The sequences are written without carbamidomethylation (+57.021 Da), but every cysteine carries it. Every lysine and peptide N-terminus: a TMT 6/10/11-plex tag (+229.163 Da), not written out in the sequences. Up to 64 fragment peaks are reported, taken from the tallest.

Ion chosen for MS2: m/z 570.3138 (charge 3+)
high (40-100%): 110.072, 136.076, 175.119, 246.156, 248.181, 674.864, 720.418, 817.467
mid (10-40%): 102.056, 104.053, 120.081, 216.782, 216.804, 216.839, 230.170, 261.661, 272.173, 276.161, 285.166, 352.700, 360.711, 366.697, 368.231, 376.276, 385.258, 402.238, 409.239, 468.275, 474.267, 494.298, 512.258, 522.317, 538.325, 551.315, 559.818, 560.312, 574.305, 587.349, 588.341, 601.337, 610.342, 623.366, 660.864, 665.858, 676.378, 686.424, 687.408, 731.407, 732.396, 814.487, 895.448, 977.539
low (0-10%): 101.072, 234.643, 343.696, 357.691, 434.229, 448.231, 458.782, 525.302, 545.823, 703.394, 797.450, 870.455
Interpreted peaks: 175.119: y1 +R | 246.156: y2 +A | 474.267: y4 +ID | 587.349: y5 +L | 686.424: y6 +V | 814.487: y7 +Q | 977.539: y8 +Y | 468.275: b2 +TH | 234.643: b2^2 | 285.166: b3^2 +T | 732.396: b4 +Y | 366.697: b4^2 | 895.448: b5 +Y | 448.231: b5^2 | 512.258: b6^2 +Q | 674.864: b9^2 +VLI | 797.450: y7-17 | 551.315: b3-18 | 276.161: b3-18^2 | 357.691: b4-18^2 | 101.072: immonium Q | 110.072: immonium H | 136.076: immonium Y | 230.170: whole tag
What it could be:
#1 THTYYQVLIDAR - confident, 99%
Elemental formula: C75[13C]4H122N19[15N]O22; Calculated monoisotopic mass: 1707.9147 Da; Mass error: +2.8 ppm; Taxon: Rattus norvegicus; Order not fixed by the main ion series: T1-H2

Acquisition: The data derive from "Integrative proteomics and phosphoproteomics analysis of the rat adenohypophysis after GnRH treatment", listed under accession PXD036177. Source organism: Rattus norvegicus. Experimental condition: material: adenohypophysis; multiplexed conditions: negative control and GnRH (gonadorelin) treated. Digest: trypsin. Instrument = Q Exactive HF; fragmentation = HCD.